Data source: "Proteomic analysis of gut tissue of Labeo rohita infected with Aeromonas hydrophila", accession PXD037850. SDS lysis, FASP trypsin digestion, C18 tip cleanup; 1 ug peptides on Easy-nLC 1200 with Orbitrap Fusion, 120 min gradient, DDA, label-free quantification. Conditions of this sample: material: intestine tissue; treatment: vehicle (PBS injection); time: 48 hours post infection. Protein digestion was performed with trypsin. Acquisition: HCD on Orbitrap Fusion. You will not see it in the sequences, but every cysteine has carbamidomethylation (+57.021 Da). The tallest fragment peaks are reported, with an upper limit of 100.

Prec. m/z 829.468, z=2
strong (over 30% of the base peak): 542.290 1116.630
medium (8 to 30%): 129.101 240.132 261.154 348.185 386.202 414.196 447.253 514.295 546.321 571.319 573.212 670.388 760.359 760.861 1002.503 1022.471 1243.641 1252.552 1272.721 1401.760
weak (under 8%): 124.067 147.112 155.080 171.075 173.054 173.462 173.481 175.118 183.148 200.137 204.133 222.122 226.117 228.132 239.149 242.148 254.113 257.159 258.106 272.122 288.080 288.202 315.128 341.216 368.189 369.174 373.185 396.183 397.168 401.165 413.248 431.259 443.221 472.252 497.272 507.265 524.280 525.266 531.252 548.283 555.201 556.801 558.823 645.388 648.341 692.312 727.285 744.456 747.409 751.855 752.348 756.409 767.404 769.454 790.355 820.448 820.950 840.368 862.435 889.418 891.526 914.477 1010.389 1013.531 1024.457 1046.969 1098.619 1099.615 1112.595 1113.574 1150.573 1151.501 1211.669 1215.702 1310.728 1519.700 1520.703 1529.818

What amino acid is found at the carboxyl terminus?
Lysine [K].

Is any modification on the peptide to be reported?
No, there is none to report.

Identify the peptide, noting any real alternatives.
KQEGVPQFVVVVSGGK
Estimated probability: 99%
Not ruled out: n/a

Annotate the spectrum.
y1-H2O+ at 129.101, y1+ at 147.112, y2+ at 204.133, internal-PQ at 226.117, b2-H2O+ at 239.149, b2-NH3+ at 240.132, b2+ at 257.159, internal-QE at 258.106, y3+ at 261.154, internal-QEG at 315.128, y4+ at 348.185, b3-H2O+ at 368.189, b3-NH3+ at 369.174, internal-PQF at 373.185, b3+ at 386.202, internal-QEGV at 414.196, b4+ at 443.221, y5+ at 447.253, internal-VPQF at 472.252, a5+ at 514.295, b5-H2O+ at 524.280, b5-NH3+ at 525.266, b5+ at 542.290, y6+ at 546.321, b10++ at 556.801, y11++ at 558.823, internal-PQFVV at 571.319, y7+ at 645.388, internal-PQFVVV at 670.388, y8+ at 744.456, b15-H2O++ at 747.409, b15++ at 756.409, b7+ at 767.404, p-H2O++ at 820.448, p-NH3++ at 820.950, y9+ at 891.526, b9+ at 1013.531, y11-H2O+ at 1098.619, y11-NH3+ at 1099.615, b10+ at 1112.595, y11+ at 1116.630, b11+ at 1211.669, y12+ at 1215.702, y13+ at 1272.721, b12+ at 1310.728, y14+ at 1401.760, y15+ at 1529.818

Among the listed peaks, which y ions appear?
y1, y2, y3, y4, y5, y6, y7, y8, y9, y11, y12, y13, y14 and y15.

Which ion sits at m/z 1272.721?
The ion at m/z 1272.721 is y13+, corresponding to the last 13 residues (GVPQFVVVVSGGK), charge 1+.